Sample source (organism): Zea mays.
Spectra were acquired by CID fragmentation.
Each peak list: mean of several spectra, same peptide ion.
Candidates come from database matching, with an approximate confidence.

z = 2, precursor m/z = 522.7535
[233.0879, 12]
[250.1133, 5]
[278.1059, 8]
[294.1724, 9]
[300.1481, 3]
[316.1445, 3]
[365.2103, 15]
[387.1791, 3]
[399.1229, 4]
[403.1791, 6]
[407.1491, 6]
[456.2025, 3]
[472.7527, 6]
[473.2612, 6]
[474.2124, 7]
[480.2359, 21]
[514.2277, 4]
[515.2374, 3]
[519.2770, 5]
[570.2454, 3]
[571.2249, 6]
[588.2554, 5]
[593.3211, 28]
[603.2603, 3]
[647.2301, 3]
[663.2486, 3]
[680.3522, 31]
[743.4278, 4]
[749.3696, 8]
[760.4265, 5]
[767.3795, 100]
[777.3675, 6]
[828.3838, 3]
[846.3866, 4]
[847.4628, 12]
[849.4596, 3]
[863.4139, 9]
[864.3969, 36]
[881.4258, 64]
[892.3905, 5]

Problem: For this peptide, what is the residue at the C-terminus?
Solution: Lysine (K).

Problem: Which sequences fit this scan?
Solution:
  YNSSLDAFK (0.99)

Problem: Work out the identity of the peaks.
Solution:
- 250.1133: a_2
- 278.1059: b_2
- 294.1724: y_2
- 300.1481: int(LDA)
- 316.1445: int(SLD)
- 365.2103: y_3
- 387.1791: int(SLDA)
- 403.1791: int(SSLD)
- 480.2359: y_4
- 514.2277: precursor-NH3^2+
- 593.3211: y_5
- 663.2486: b_6-NH3
- 680.3522: y_6
- 749.3696: y_7-H2O
- 767.3795: y_7
- 863.4139: y_8-H2O
- 864.3969: y_8-NH3
- 881.4258: y_8

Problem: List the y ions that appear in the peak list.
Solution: y2, y3, y4, y5, y6, y7 and y8.

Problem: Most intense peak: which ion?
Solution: m/z 767.3795: y_7, the last 7 residues (SSLDAFK), charge 1+.

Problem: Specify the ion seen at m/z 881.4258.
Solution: The annotation at m/z 881.4258 is y_8, which stands for the last 8 residues (NSSLDAFK), charge 1+.